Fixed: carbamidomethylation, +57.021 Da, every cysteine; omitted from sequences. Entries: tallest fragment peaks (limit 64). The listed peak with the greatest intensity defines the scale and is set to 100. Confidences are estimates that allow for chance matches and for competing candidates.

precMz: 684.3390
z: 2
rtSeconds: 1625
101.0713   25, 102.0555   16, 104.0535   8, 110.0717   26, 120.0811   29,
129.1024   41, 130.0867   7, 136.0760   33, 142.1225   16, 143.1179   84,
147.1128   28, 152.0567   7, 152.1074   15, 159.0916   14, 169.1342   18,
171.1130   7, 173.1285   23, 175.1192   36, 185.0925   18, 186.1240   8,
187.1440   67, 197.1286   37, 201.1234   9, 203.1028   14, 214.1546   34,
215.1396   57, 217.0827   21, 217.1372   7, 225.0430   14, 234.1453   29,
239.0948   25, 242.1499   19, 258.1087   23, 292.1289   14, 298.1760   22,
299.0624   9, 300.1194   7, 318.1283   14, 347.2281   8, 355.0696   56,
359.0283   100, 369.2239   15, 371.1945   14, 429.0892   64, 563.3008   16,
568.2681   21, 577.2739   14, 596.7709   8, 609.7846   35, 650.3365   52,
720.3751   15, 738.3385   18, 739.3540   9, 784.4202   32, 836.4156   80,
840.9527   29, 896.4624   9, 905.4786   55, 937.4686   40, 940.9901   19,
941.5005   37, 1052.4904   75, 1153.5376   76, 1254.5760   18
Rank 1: LTTN[Deamidated]TWSSELSK
Est. probability: 0.99
Formula: C59H94N14O23
Precursor error: +1.3 ppm
Matched intensity: 41%
Bonds covered: 10 of 11
Source protein: UDP-glucose 6-dehydrogenase (UGDH, O60701)
Neutral mass: 1366.663 Da
Explained peaks: 836.4156 = y7, 1153.5376 = y10, 1052.4904 = y9, 187.1440 = a2, 215.1396 = b2, 650.3365 = y6, 129.1024 = y1-H2O, 937.4686 = y8, 197.1286 = b2-H2O, 234.1453 = y2, 147.1128 = y1, 298.1760 = b3-H2O, 568.2681 = y10-H2O++, 1254.5760 = y11, 563.3008 = y5, 102.0555 = E immonium, 577.2739 = y10++, 159.0916 = W immonium, 318.1283 = internal TTN[Deamidated], 347.2281 = y3, 300.1194 = internal TTN[Deamidated]-H2O, 130.0867 = y1-NH3

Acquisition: The sample is from Homo sapiens. Experimental condition: run type: fraction series; strain: Hep3B; material: cells; health: hepatocellular carcinoma; method: Q Exactive, data-dependent LC-MS/MS; fraction: fraction 2. Dissociation method: HCD.